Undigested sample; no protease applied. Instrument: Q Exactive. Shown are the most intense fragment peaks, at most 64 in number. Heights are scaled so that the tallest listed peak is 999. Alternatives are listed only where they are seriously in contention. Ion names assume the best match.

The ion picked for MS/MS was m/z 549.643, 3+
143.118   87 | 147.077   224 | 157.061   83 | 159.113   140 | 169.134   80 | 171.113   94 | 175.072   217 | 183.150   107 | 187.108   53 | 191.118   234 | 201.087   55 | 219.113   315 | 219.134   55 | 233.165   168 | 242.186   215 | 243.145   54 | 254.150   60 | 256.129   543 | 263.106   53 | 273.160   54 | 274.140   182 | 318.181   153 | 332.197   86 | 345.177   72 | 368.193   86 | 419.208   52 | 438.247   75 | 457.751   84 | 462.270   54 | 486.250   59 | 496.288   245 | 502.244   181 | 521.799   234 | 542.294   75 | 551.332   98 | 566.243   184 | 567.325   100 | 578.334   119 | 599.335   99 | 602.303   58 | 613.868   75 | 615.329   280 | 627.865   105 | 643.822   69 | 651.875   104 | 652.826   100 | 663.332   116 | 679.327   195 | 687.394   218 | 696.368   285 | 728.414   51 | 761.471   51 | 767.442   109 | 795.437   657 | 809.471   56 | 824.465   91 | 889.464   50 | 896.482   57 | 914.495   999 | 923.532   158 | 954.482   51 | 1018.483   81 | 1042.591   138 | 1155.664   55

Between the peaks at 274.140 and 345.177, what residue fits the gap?
The gap amounts to 71.037; the matching residue is alanine (A) at residue mass 71.037.

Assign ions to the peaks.
y2	219.134
y9	914.495
y9(2+)	457.751
y10	1042.591
y10(2+)	521.799
y12(2+)	651.875
y13(2+)	687.394
b2	175.072
b3	274.140
b4	345.177
y9-H2O	896.482
y14-NH3(2+)	728.414
b2-H2O	157.061
b3-H2O	256.129
b11-NH3(2+)	542.294
a2	147.077
int. PGV	254.150
int. VAF	318.181
int. AFI	332.197
int. PGVN	368.193
int. PGVNK	496.288
int. PGVNKA	567.325

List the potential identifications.
SSVAFIKPGVNKAEVT (almost certain)